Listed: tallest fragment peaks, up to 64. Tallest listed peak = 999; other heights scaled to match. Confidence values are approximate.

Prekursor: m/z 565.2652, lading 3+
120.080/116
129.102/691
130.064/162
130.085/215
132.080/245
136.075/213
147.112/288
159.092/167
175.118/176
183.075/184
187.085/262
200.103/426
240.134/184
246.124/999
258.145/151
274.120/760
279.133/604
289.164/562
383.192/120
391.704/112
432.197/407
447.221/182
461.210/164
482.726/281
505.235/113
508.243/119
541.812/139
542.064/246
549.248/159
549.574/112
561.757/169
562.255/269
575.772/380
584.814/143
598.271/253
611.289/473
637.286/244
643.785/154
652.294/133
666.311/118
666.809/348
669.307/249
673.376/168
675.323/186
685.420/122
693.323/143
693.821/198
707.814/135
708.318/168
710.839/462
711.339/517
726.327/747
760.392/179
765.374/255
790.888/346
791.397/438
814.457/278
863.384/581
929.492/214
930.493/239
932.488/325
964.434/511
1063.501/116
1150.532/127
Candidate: SWAQASVTHGAHGDGGR
Confidence: confident, 99%
Formula: C70H104N26O24
Precursor error: +1.2 ppm
Bond coverage: 13 of 16
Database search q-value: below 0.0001
From protein: Protein PRRC2A (PRRC2A, P48634)
Residues: 141-157
Protein's organism: Homo sapiens
What each peak is:
a2 246.124
b2 274.120
y8 726.327
y9 863.384
y3 289.164
y15++ M+1 711.339
y10 964.434
y13++ 611.289
y15++ 710.839
int(AQ) 200.103
y9++ 432.197
y12++ 575.772
y14-NH3++ 666.809
y10++ 482.726
y6 598.271
y7 669.307
b13-NH3++ 637.286
y14++ 675.323
int(ASV-H2O) 240.134
y1 175.118
y8-H2O 708.318
imm. W 159.092
y5 461.210
int(ASV) 258.145
y12 1150.532
y14-H2O++ 666.311
y11 1063.501

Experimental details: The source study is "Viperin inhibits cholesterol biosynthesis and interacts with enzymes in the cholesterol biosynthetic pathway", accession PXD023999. organism=Homo sapiens. Recorded for this sample: strain: HEK293T; material: cells; genotype: 3x-FLAG-viperin overexpression; treatment: anti-FLAG pull-down; extract: anti-FLAG immunoprecipitation. Digestion protease: trypsin. Peptides were fragmented with HCD and the spectra were recorded on Orbitrap Fusion.